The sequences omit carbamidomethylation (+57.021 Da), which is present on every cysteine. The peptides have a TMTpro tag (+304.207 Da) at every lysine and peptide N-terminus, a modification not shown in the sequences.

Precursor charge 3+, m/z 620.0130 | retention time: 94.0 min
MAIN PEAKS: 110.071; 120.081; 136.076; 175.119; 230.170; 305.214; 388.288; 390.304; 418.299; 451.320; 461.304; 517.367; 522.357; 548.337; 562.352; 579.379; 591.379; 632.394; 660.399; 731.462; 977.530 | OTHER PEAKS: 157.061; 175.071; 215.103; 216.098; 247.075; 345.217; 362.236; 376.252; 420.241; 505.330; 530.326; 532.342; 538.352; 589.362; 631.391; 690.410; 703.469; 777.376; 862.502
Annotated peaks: 451.320 -> y1, 579.379 -> y2, 418.299 -> b1, 517.367 -> b2, 632.394 -> b3, 731.462 -> b4, 862.502 -> b5, 977.530 -> b6, 562.352 -> y2-NH3, 690.410 -> y3-NH3, 390.304 -> a1, 703.469 -> a4, 157.061 -> internal SS-H2O, 175.071 -> internal SS, 215.103 -> internal VD, 216.098 -> internal SQ, 247.075 -> internal MD, 305.214 -> whole tag
Putative IDs: {"IVDVMDSSQQK": 0.99}
Mods: only the fixed ones; Precursor error: +0.5 ppm; Matched intensity: 62%; Organism: Homo sapiens; Neutral mass: 1857.017 Da; Stretches of unproven order: S7-Q9

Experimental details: The specimen is from Homo sapiens. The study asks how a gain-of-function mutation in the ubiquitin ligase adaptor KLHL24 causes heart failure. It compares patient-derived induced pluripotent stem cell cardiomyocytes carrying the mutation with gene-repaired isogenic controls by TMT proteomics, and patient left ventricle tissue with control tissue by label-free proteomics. Digestion of the proteins employed trypsin. Spectra from Orbitrap Exploris 480, fragmentation method HCD.